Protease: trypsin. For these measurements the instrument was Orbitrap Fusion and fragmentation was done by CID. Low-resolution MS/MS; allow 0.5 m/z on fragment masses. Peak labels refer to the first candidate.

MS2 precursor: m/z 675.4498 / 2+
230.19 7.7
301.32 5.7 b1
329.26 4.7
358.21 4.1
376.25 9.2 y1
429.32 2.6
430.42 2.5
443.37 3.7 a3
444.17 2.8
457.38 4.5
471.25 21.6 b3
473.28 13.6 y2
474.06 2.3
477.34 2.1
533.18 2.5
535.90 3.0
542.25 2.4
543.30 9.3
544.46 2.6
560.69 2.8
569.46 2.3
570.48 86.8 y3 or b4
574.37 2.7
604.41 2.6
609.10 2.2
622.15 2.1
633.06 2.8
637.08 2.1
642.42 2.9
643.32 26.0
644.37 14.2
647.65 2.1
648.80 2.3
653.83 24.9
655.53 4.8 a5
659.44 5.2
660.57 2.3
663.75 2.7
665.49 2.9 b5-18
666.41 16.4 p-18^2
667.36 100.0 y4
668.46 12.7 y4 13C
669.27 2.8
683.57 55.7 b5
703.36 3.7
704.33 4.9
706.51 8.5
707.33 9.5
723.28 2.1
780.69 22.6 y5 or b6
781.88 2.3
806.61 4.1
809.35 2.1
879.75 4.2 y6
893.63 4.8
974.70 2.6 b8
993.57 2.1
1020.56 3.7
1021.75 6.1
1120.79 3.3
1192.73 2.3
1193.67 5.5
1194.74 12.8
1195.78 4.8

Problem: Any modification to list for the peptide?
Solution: Yes. Present: a TMT 6/10/11-plex tag on the N-terminus and a TMT 6/10/11-plex tag on K9.

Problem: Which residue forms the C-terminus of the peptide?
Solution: It is lysine (K).

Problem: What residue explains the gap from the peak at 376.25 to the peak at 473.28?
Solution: For a gap of 97.03, the match is proline (P), with residue mass 97.05.

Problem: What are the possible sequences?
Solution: [+229.1629]-AGLVLPPPK[+229.1629]
Match probability: 99%

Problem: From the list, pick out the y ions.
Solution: y1, y2, y4 and y6.

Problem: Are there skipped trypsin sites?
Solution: No missed sites.

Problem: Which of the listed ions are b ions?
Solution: b1, b3, b5 and b8.

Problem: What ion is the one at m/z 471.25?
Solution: The m/z 471.25 peak is b3, meaning the first 3 residues (AGL), charge 1+.